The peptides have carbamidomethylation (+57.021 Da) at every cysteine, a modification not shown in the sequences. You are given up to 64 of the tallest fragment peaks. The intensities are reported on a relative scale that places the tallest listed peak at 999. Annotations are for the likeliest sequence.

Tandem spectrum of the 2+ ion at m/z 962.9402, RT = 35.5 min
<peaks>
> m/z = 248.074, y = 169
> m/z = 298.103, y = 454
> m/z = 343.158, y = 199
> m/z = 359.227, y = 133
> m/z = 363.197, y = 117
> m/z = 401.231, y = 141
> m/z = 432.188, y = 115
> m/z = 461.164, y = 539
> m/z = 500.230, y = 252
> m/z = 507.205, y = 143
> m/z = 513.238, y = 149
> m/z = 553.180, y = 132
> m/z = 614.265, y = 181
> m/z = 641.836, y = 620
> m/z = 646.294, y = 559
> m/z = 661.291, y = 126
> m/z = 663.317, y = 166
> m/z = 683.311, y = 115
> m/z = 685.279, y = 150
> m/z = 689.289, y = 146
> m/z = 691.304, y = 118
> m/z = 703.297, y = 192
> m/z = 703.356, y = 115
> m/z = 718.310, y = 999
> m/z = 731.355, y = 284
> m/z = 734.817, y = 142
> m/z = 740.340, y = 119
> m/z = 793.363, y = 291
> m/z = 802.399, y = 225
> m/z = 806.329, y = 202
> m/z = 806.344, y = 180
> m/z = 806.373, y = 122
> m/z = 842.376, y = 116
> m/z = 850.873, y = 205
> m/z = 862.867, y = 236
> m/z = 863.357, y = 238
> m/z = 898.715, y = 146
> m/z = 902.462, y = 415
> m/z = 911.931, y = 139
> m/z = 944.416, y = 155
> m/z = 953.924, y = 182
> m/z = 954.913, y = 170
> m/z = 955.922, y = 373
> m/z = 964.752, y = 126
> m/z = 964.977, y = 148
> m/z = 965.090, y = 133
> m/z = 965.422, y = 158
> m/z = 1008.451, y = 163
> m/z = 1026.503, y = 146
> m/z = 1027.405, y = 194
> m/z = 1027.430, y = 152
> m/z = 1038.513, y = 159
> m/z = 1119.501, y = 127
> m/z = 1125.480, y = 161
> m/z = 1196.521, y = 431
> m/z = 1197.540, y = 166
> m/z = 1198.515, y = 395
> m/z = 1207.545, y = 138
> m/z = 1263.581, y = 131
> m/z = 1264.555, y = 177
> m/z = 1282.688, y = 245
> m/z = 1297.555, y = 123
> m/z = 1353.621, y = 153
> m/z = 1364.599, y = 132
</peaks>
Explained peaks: 661.291: y6; 718.310: y7; 1119.501: y11; 1263.581: y13; 1364.599: y14; 806.344: y16^2; 862.867: y17^2; 401.231: b4; 806.373: b8; 1207.545: b12; 1264.555: b13; 953.924: precursor-H2O^2
Call: VTISCTGSSSNIGAGYDVH [low]

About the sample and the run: The sample was obtained from Homo sapiens. Sample conditions: material: esophagogastric junction tissue. Protease for the digest: trypsin. Data were collected on autoflex.